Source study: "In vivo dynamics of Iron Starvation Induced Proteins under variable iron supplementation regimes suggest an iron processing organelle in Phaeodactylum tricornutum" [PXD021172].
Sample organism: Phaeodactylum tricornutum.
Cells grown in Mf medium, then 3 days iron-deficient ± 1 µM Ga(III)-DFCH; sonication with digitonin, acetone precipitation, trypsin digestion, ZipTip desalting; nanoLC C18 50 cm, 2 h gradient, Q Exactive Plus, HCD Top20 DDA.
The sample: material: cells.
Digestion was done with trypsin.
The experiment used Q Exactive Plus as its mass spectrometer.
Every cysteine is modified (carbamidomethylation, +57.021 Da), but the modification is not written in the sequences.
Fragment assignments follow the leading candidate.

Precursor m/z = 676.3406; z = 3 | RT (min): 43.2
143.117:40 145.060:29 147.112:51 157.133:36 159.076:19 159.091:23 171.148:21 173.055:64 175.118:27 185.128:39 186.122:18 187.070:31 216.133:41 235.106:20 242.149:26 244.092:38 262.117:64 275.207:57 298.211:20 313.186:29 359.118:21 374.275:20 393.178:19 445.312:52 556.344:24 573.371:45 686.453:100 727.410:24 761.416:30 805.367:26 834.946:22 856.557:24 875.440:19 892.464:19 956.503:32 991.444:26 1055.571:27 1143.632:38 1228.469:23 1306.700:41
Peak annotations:
mz,ion
147.11,y1
275.21,y2
374.28,y3
445.31,y4
573.37,y5
686.45,y6
856.56,y8
1143.63,y11
1306.70,y12
761.42,y14^2+
834.95,y15^2+
892.46,y16^2+
173.06,b2
244.09,b3
359.12,b4
1228.47,b12
556.34,y5-NH3
145.06,a2
159.08,internal DA-CO
187.07,internal DA
216.13,internal SK
235.11,internal FS
242.15,internal LQ
313.19,internal LQA
Peptide candidates:
* GDADFSKYGDDGILQAVKK - confident
Formula: C89H139N23O31
Calculated monoisotopic mass: 2026.0007 Da
Share of listed intensity explained: 65%
Bond coverage: 14 of 18
From protein: Iron starvation induced protein (ISIP2A, B7FYL2)
Residues: 239-257